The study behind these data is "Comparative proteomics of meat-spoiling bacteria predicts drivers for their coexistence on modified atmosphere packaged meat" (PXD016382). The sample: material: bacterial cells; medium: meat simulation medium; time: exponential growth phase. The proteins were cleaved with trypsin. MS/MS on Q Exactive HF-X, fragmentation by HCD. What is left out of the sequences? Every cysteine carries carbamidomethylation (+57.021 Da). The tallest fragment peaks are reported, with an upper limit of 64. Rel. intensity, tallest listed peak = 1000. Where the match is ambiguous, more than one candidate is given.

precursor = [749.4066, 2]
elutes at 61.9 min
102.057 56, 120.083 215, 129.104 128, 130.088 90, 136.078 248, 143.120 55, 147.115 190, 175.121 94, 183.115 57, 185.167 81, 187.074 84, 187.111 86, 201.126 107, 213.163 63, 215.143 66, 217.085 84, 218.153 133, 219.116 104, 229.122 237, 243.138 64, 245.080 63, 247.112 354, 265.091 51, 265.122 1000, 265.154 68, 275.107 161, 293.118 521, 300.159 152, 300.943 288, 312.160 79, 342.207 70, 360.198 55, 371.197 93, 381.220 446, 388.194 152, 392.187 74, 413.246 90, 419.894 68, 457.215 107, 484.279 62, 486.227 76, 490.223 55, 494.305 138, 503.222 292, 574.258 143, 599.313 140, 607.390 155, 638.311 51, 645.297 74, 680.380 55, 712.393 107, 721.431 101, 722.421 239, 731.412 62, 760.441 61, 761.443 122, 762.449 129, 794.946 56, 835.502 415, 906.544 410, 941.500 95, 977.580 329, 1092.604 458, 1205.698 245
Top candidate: EYLDAALDLIYAK, confident, 99%
Chemical formula: C70H108N14O22 | Monoisotopic mass: 1496.7763 Da | Precursor mass error: +14.9 ppm | Matched intensity: 68% | Bond coverage: 11 of 12 | Precursor neutral mass: 1496.799 Da | Stretches of unproven order: E1-Y2
Assigned peaks: 102.057 (a1), 129.104 (y1-H2O), 130.088 (y1-NH3), 136.078 (imm. Y), 147.115 (y1), 187.074 (internal-DA), 201.126 (y2-NH3), 218.153 (y2), 229.122 (internal-LD), 265.122 (a2), 275.107 (b2-H2O), 293.118 (b2), 300.159 (internal-LDA), 342.207 (internal-LDL), 371.197 (internal-LDAA), 381.220 (y3), 388.194 (b3-H2O), 392.187 (internal-YLD), 413.246 (internal-ALDL), 494.305 (y4), 503.222 (b4-H2O), 574.258 (b5-H2O), 607.390 (y5), 645.297 (b6-H2O), 722.421 (y6), 835.502 (y7), 906.544 (y8), 977.580 (y9), 1092.604 (y10), 1205.698 (y11)